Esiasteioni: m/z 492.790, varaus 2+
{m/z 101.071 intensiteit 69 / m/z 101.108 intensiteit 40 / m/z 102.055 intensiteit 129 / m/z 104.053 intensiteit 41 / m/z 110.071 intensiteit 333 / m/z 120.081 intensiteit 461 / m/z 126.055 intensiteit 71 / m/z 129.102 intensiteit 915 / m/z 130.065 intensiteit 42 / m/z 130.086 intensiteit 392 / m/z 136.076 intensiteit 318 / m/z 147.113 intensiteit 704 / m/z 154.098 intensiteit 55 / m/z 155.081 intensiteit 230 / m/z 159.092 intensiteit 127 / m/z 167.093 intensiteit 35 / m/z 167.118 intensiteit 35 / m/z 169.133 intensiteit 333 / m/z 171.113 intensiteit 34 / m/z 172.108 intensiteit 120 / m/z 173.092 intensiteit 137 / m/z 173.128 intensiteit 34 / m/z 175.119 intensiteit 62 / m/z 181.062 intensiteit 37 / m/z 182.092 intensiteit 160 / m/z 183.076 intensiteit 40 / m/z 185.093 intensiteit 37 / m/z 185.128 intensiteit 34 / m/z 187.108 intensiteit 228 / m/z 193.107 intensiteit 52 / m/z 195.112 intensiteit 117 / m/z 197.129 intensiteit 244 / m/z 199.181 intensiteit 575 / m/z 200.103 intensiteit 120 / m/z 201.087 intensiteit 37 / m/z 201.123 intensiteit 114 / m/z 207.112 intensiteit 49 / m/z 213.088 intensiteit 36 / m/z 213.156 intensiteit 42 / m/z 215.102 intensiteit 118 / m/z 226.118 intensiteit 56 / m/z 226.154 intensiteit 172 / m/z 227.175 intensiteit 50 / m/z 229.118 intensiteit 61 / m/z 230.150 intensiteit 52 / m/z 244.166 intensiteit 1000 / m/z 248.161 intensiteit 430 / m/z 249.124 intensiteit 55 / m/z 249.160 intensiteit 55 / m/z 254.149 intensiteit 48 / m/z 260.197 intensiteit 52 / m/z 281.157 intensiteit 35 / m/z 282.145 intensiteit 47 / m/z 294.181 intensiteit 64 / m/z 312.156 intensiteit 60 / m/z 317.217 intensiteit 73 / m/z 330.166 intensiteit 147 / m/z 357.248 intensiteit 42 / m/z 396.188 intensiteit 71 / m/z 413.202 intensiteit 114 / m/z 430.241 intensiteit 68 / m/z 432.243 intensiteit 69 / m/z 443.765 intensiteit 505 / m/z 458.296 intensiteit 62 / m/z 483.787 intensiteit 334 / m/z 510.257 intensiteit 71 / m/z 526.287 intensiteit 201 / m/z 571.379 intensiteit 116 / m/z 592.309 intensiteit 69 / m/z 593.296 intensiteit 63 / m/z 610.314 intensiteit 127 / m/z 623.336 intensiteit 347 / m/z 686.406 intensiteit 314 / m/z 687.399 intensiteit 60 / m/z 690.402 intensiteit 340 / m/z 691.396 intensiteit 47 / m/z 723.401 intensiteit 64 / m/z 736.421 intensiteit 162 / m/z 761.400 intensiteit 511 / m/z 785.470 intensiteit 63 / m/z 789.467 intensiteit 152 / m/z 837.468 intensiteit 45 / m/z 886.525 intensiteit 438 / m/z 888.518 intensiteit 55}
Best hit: QAVDLTLPK
Reliability: high, 99%
Monoisotopic mass: 983.5651 Da | Share of listed intensity explained: 38% | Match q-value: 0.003 | Protein's organism: Homo sapiens | Termini: one end was not made by the enzyme
What each peak is:
y1	147.113
y2	244.166
y3	357.248
y4	458.296
y5	571.379
y6	686.406
y7	785.470
b2	200.103
y1-H2O	129.102
y1-NH3	130.086
y2-H2O	226.154
b2-H2O	182.092
b2-NH3	183.076
b3-H2O	281.157
b3-NH3	282.145
b4-H2O	396.188
b5-NH3	510.257
b6-H2O	610.314
b7-H2O	723.401
a1	101.071
a2	172.108
precursor-H2O^2	483.787
int(DLT-H2O)	312.156
int(DLT)	330.166
immonium K	101.108

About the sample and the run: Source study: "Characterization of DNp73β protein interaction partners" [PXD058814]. Species of origin: Homo sapiens. Experimental condition: strain: Saos-2; material: cells; genotype: adenoviral overexpression of DNp73beta; extract: co-immunoprecipitate. Digestion enzyme: trypsin. Acquired on Q Exactive HF with HCD.